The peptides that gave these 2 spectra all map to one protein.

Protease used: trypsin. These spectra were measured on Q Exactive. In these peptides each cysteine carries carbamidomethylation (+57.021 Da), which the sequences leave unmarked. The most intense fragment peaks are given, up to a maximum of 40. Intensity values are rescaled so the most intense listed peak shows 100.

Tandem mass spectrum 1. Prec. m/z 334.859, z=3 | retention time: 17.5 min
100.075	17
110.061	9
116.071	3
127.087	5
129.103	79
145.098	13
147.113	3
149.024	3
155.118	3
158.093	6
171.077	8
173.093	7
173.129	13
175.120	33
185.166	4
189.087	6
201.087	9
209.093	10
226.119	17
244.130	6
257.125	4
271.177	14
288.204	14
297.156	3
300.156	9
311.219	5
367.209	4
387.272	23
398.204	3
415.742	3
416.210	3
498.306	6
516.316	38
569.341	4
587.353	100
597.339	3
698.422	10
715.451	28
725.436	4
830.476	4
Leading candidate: ATDKAEVIR, 99%
Annotation: 175.120 is y1, 288.204 is y2, 387.272 is y3, 516.316 is y4, 587.353 is y5, 715.451 is y6, 830.476 is y7, 415.742 is y7(2+), 173.093 is b2, 244.130 is b5(2+), 158.093 is y1-NH3, 271.177 is y2-NH3, 498.306 is y4-H2O, 569.341 is y5-H2O, 698.422 is y6-NH3, 398.204 is b4-H2O, 145.098 is a2, 201.087 is int(AE), 300.156 is int(AEV)

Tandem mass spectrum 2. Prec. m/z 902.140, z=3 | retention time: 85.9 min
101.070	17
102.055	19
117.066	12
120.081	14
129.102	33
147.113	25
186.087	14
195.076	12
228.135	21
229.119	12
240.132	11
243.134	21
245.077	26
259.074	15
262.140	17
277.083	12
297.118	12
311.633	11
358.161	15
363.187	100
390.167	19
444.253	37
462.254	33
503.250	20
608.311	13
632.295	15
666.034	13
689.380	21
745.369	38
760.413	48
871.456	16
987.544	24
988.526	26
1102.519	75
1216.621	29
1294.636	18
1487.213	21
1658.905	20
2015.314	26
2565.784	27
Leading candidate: GTSKEEIIDELLEM[+15.9949]LVQANLVTDK, 99%
Annotation: 147.113 is y1, 262.140 is y2, 363.187 is y3, 462.254 is y4, 689.380 is y6, 760.413 is y7, 987.544 is y9, 503.250 is b5, 632.295 is b6, 745.369 is b7, 1102.519 is b10, 608.311 is b11(2+), 129.102 is y1-H2O, 444.253 is y4-H2O, 871.456 is y8-NH3, 186.087 is int(AN), 228.135 is int(VQ), 229.119 is int(ID), 243.134 is int(EI), 245.077 is int(DE), 259.074 is int(EM[+15.9949]-H2O), 277.083 is int(EM[+15.9949]), 358.161 is int(IDE), 390.167 is int(LEM[+15.9949]), 101.070 is imm. Q, 102.055 is imm. E

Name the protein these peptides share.
PTS sugar transporter subunit IIA (FUT82_06375, A0A0B7GQQ6, Treponema phagedenis).

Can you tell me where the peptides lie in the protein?
GTSKEEIIDELLEMLVQANLVTDK (18-41), ATDKAEVIR (136-144).

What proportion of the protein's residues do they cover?
Covered residues: 33/148 (22%).